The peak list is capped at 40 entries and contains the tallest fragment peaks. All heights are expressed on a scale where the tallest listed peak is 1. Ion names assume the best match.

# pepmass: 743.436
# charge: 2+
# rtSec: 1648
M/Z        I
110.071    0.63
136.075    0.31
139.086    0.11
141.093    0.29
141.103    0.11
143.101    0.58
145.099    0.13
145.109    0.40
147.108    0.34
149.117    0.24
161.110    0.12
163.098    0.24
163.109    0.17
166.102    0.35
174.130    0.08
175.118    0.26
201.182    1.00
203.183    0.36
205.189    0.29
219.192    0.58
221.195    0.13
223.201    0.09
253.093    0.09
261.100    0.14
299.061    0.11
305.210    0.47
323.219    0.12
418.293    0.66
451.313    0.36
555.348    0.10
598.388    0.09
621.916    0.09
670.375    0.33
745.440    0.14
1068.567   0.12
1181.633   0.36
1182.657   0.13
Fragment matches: y1 +K[iTRAQ8plex] (451.313); y2 +F (598.388); y3 +F (745.440); y6 +HDA (1068.567); b1 +[iTRAQ8plex]-L (418.293); b2 +H (555.348); b3 +D (670.375); imm. H (110.071); whole tag (305.210)
Interpretation: [iTRAQ8plex]-LHDAFFK[iTRAQ8plex] - 0.98
Monoisotopic mass: 1484.8601 Da | Bond coverage: 6 of 6

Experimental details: Digest: trypsin. Mass spectrometer used: Q Exactive.